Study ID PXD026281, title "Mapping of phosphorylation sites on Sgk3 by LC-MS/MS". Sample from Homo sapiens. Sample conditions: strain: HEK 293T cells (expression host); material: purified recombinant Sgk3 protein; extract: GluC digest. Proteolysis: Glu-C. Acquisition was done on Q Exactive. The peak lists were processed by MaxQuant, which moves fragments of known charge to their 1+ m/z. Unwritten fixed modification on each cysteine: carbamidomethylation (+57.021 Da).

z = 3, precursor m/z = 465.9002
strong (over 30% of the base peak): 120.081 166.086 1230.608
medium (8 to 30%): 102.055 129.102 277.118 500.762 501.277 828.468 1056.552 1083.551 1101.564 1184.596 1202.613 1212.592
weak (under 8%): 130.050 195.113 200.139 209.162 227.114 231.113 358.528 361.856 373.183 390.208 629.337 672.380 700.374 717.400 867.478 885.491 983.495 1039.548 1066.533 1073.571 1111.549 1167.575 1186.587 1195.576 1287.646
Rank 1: SREKQAKGDTEF, 99%
Protein match: Calcyclin-binding protein (CACYBP, Q9HB71) | Neutral mass: 1394.679 Da | Residues whose order the peaks leave open: S1-E3
Fragment ions:
166.086: y1
373.183: b3
501.277: b4
629.337: b5
700.374: b6
828.468: b7
885.491: b8
500.762: b9 2+
1101.564: b10
1230.608: b11
277.118: y2-H2O
227.114: b2-NH3
867.478: b8-H2O
983.495: b9-NH3
1083.551: b10-H2O
1212.592: b11-H2O
672.380: a6
1073.571: a10
1202.613: a11
200.139: int(AK)
102.055: imm E
120.081: imm F